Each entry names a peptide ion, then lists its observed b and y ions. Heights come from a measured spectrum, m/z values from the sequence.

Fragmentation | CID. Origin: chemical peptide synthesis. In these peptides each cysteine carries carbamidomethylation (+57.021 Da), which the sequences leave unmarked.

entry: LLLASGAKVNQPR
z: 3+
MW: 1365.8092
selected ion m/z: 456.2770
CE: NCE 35
  mass/charge abundance [%]           Ion
      175.119             1            y1
      227.175            14            b2
      272.172             1            y2
      307.174             1          y5++
      340.259             4            b3
      371.222             1          y6++
      377.745             1          b8++
      400.230             1            y3
      406.741             1          y7++
      411.297             3            b4
      427.279             1          b9++
      435.251             6          y8++
      478.767            12          y9++
      484.300             1         b10++
      498.329             2            b5
      514.273            17            y4
      514.286            17         y10++
      548.330             1         b11++
      555.350             1            b6
      570.828           100         y11++
      613.342             1            y5
      626.387             1            b7
      627.370             5         y12++
      741.437             1            y6
      754.482             1            b8
      853.551             1            b9
      869.495             1            y8
     1095.652             1           b11
END

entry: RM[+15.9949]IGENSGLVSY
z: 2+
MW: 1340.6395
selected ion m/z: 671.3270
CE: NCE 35
  mass/charge abundance [%]           Ion
      269.113            45            y2
      304.144             2            b2
      359.171             1          b6++
      368.182            11            y3
      402.687             1          b7++
      417.228             4            b3
      431.198             2          b8++
      474.249            10            b4
      481.266             3            y4
      487.740            32          b9++
      537.274            77         b10++
      580.790           100         b11++
      603.292            10            b5
      625.319             4            y6
      717.335             7            b6
      739.362             4            y7
      804.367             6            b7
      861.388             8            b8
      868.405             1            y8
      925.426             2            y9
      974.472            58            b9
     1038.510             2           y10
     1073.541            88           b10
     1160.573             2           b11
     1185.546             1           y11
END

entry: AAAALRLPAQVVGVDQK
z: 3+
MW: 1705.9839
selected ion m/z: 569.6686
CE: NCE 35
  mass/charge abundance [%]           Ion
      214.119             5            b3
      245.137             1          y4++
      275.171             3            y2
      277.674             1          b6++
      285.156             6            b4
      334.216             1          b7++
      372.716             3          y7++
      382.742             1          b8++
      390.198             4            y3
      398.240             5            b5
      418.261             2          b9++
      489.267             7            y4
      520.790             6         y10++
      531.825            49         b11++
      546.288            58            y5
      554.341             4            b6
      577.332             4         y11++
      581.359            16         b12++
      609.870             6         b13++
      645.357            29            y6
      655.383            16         y12++
      667.425             8            b7
      711.925            29         y13++
      716.917             2         b15++
      744.425            12            y7
      747.444            41         y14++
      764.478             1            b8
      780.946             1         b16++
      782.962           100         y15++
      835.515             4            b9
      872.484             2            y8
      943.521             1            y9
      963.573             5           b10
     1040.573             1           y10
     1062.642             3           b11
     1153.658             1           y11
     1161.710             1           b12
     1218.732             1           b13
END